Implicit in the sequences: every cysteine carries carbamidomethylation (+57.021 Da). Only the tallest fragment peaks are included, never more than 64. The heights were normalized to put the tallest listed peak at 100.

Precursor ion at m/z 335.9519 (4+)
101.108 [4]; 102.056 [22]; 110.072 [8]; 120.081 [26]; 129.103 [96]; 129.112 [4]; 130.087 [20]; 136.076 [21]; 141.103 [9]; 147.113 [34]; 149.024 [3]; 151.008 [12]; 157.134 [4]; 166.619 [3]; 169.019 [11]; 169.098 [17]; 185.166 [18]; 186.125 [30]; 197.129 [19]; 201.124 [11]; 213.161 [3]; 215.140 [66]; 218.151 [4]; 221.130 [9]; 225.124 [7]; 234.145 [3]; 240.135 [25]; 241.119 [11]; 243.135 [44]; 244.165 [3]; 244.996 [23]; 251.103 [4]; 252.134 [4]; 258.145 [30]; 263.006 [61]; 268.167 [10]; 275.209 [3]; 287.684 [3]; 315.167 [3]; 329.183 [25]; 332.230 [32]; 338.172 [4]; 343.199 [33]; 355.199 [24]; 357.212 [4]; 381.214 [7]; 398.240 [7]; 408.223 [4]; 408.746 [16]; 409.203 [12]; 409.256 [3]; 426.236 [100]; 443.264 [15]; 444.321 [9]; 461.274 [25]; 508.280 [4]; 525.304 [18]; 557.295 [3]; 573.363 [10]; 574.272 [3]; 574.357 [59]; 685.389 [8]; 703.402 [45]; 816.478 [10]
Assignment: KEPAVLELEGKK
Est. probability: 0.99
Elemental formula: C60H105N15O19
Monoisotopic mass: 1339.7711 Da
Precursor error: +5.5 ppm
Matched intensity: 73%
Bonds covered: 10 of 11
From protein: Adenylyl cyclase-associated protein 1 (CAP1, Q01518)
Measured neutral mass: 1339.778 Da
What each peak is: 147.11 [y1]; 275.21 [y2]; 332.23 [y3]; 166.62 [y3++]; 461.27 [y4]; 574.36 [y5]; 287.68 [y5++]; 703.40 [y6]; 816.48 [y7]; 408.75 [y7++]; 258.15 [b2]; 355.20 [b3]; 426.24 [b4]; 525.30 [b5]; 129.10 [y1-H2O]; 130.09 [y1-NH3]; 443.26 [y4-H2O]; 685.39 [y6-H2O]; 343.20 [y6-H2O++]; 240.14 [b2-H2O]; 241.12 [b2-NH3]; 338.17 [b3-NH3]; 169.10 [b3-H2O++]; 408.22 [b4-H2O]; 508.28 [b5-NH3]; 101.11 [a1]; 398.24 [a4]; 185.17 [VL-CO internal]; 186.13 [GK internal]; 213.16 [VL internal]; 215.14 [LE-CO internal]; 225.12 [LE-H2O internal]; 243.14 [LE internal]; 268.17 [PAV internal]; 315.17 [EGK internal]; 102.06 [E immonium]

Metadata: The sample was sourced from Homo sapiens. The sample: strain: HMEC; material: cell line. The digest was prepared with trypsin. Note that fragmentation was by HCD.